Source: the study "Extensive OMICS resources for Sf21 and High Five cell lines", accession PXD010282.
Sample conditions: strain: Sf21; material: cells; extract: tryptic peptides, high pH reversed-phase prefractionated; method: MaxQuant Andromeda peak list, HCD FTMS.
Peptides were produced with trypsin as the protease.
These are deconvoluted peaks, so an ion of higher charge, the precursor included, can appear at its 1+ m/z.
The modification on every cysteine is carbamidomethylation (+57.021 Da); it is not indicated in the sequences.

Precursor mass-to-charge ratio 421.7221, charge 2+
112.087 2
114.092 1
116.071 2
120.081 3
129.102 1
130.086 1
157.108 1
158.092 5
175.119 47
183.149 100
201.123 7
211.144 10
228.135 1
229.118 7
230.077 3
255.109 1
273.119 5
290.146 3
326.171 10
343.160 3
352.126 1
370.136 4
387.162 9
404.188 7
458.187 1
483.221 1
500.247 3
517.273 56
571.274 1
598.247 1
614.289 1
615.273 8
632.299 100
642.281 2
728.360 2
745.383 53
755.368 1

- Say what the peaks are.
  m/z 112.09: immonium R-NH3
m/z 157.11: y1-H2O
m/z 158.09: y1-NH3
m/z 175.12: y1
m/z 183.15: a2
m/z 201.12: internal ID-CO
m/z 211.14: b2
m/z 228.14: internal LN
m/z 229.12: internal ID
m/z 230.08: internal ND
m/z 273.12: y2-NH3
m/z 290.15: y2
m/z 326.17: b3
m/z 343.16: internal DLN
m/z 387.16: y3-NH3
m/z 404.19: y3
m/z 458.19: internal DLND
m/z 500.25: y4-NH3
m/z 517.27: y4
m/z 614.29: y5-H2O
m/z 615.27: y5-NH3
m/z 632.30: y5
m/z 728.36: y6-NH3
m/z 745.38: y6

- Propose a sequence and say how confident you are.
  PIDLNDR
ID confidence: 99%